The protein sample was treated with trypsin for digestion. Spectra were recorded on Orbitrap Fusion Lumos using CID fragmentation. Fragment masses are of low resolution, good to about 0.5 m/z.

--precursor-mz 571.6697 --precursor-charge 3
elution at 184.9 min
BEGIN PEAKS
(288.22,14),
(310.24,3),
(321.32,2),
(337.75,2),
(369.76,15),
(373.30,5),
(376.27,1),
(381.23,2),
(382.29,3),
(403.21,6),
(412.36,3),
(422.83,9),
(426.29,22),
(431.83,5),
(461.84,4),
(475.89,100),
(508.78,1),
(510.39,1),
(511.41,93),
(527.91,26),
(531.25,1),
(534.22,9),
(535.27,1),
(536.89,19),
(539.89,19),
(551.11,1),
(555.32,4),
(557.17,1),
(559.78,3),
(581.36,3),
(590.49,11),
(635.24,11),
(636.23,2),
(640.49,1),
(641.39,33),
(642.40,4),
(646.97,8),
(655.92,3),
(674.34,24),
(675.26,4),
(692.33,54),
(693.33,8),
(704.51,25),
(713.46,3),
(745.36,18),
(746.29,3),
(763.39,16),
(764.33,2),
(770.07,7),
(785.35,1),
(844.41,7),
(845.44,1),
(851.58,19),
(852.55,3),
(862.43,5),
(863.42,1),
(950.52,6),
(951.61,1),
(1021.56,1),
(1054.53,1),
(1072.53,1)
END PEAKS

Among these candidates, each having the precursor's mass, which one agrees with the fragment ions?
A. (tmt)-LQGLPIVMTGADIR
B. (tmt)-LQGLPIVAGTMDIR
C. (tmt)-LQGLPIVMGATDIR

B ((tmt)-LQGLPIVAGTMDIR).

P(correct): 99%
Annotation:
y2 288.22
b5^2 369.76
y7-H2O^2 373.30
y7^2 382.29
y3 403.21
y8-H2O^2 422.83
b6^2 426.29
y8^2 431.83
b7^2 475.89
b8^2 511.41
y10-H2O^2 527.91
y4 534.22
y4+i 535.27
y10^2 536.89
b9^2 539.89
b10-H2O^2 581.36
b10^2 590.49
y5 635.24
y5+i 636.23
b4 641.39
b4+i 642.40
b11-H2O^2 646.97
b11^2 655.92
y6-H2O 674.34
y6 692.33
y6+i 693.33
b12-H2O^2 704.51
b12^2 713.46
y7-H2O 745.36
y7 763.39
y7+i 764.33
b13^2 770.07
y8-H2O 844.41
y8-H2O+i 845.44
b6 851.58
b6+i 852.55
y8 862.43
y8+i 863.42
b7 950.52
b7+i 951.61
y10 1072.53